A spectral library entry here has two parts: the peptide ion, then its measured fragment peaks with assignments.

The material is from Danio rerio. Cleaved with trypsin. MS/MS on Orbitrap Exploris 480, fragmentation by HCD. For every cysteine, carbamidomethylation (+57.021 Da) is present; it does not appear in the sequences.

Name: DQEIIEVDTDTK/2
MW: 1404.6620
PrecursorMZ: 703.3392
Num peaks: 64
120.081 6
129.066 7
129.103 13 y1-H2O
133.043 8
133.061 45
134.045 8
136.076 7
147.077 15
185.129 14
201.087 8
215.141 9 internal-EI-CO
216.099 7 a2
226.084 9 b2-H2O
226.119 14
227.067 20 b2-NH3
228.135 7
229.118 7 internal-EV
232.112 13
243.134 17 internal-EI
244.093 90 b2
246.146 14
247.110 5
248.162 16 y2
251.122 15
260.108 17
274.122 14
276.135 9
279.115 7
282.182 6
298.214 12
315.241 6
338.101 6
339.204 7
345.160 14
353.218 18
355.126 5 b3-H2O
356.109 23 b3-NH3
356.218 7 internal-EII
363.187 10 y3
367.235 10
373.137 92 b3
373.191 14
406.177 21
407.169 23
430.250 9
444.226 20
458.242 19
464.234 24 y4
486.218 20 b4
517.247 6
519.249 32
529.316 8
557.315 7
569.249 10
579.264 22 y5
639.334 6
673.280 10
678.330 28 y6
789.370 9 y7-H2O
807.374 62 y7
920.457 100 y8
1033.545 36 y9
1144.581 8 y10-H2O
1162.589 32 y10
Confidence in the match: 0.99

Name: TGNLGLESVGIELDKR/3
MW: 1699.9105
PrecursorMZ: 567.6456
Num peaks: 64
110.071 18
120.081 96
129.103 33
131.082 23 a2
132.102 10
136.076 32
141.532 8
143.118 27
147.077 10
147.114 11
156.078 9
159.077 41 b2
166.053 11
166.087 24
171.113 12
173.130 10
175.119 22 y1
185.093 10
185.165 10
187.108 12
187.145 20
188.072 9
197.130 11
200.140 23
201.124 12
204.134 10
215.139 21
216.099 27
217.138 29
228.135 11
252.137 11
259.019 9
265.155 17
273.121 44 b3
277.085 18
279.136 13
279.171 15
283.140 12
303.214 39 y2
325.150 10
356.652 10
386.207 9 b4
387.191 8 internal-GLES
408.155 12
413.088 10
415.744 12 y7 2+
468.217 13
500.276 10 y9-NH3 2+
522.249 12
537.221 12
549.230 14
573.314 20 y10 2+
590.295 10
658.365 25 y12 2+
660.369 44 y5
712.298 14
714.407 18
773.452 21 y6
830.476 100 y7
861.092 10
889.436 23
929.533 17 y8
1016.576 40 y9
1146.611 10
Confidence in the match: 0.99

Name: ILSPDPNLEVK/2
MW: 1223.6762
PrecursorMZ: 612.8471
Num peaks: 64
120.081 31
129.102 12 y1-H2O
130.087 11 y1-NH3
136.076 12
147.113 12 y1
166.054 10
166.086 16
169.098 7
169.134 22
171.113 6
172.117 9
187.072 10
197.129 8
199.108 10
199.181 27 a2
201.087 23
201.124 14
202.083 10
213.088 9
215.140 7
217.137 25
221.093 6
223.109 10
227.176 24 b2
229.155 100 y2-NH3
229.183 7
233.133 19
235.128 7
245.078 6
249.161 9
258.146 12
268.130 10
276.157 6
279.137 18
292.129 7
300.193 10
302.156 8
314.171 37
334.178 13
335.179 16
357.215 8 y3-H2O
367.200 17
385.209 20
426.702 8
456.246 10 y8 2+
544.331 7
699.406 36 y6
716.381 6
786.395 12
814.432 8 y7
850.402 7
852.395 11
911.477 15 y8
913.450 11
914.459 21
931.468 14
932.464 15
978.458 6
979.464 10
980.460 14
998.512 15 y9
1029.530 6
1030.542 10
1031.537 12
Confidence in the match: 0.98